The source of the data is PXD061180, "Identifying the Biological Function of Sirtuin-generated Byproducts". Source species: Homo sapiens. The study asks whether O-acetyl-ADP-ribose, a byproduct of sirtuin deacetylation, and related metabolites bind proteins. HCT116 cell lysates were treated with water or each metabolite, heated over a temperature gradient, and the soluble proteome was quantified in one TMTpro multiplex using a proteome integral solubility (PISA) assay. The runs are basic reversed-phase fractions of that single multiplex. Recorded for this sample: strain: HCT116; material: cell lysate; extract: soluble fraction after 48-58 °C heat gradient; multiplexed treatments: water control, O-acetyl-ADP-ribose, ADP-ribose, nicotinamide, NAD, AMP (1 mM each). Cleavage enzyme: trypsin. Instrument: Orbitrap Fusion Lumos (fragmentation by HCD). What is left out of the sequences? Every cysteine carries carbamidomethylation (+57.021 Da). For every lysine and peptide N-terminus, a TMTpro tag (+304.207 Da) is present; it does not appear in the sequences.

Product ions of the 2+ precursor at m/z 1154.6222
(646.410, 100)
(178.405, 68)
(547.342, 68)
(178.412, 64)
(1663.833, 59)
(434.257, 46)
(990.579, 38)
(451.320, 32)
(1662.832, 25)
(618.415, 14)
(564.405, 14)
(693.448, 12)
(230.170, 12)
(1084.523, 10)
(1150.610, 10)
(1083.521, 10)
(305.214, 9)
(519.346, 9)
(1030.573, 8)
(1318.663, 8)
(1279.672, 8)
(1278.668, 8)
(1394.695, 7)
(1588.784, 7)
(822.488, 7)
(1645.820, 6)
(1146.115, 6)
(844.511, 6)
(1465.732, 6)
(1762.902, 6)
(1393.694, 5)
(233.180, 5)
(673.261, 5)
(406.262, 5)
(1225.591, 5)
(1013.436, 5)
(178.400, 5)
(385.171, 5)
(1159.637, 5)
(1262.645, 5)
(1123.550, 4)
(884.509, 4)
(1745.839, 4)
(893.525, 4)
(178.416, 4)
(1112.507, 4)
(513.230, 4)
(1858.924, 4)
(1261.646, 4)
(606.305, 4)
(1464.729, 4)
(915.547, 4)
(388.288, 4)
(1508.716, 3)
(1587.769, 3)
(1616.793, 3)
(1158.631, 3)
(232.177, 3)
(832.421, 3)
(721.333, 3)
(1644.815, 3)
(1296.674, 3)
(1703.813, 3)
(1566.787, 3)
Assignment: ELVPTADQCPAEELK, 99%
Modifications: only the fixed ones
Calculated monoisotopic mass: 2307.2277 Da
Mass error: +0.9 ppm
Bonds covered: 13 of 14
From protein: Zinc phosphodiesterase ELAC protein 1 (ELAC1, Q9H777)
Position in protein: 122-136
Species: Homo sapiens
Fragment matches:
305.21 → cleaved tag
385.17 → int. PTAD
406.26 → a1
434.26 → b1
451.32 → y1
513.23 → int. PTADQ
519.35 → a2
547.34 → b2
564.41 → y2
618.42 → a3
646.41 → b3
673.26 → int. PTADQC
693.45 → y3
822.49 → y4
844.51 → b5
893.53 → y5
915.55 → b6
990.58 → y6
1030.57 → b7
1146.12 → p-NH3 2+
1150.61 → y7
1158.63 → b8
1261.65 → y8-NH3
1262.65 → y8-NH3 isotope
1278.67 → y8
1279.67 → y8 isotope
1318.66 → b9
1393.69 → y9
1394.70 → y9 isotope
1464.73 → y10
1465.73 → y10 isotope
1644.82 → y12-H2O
1645.82 → y12-NH3
1662.83 → y12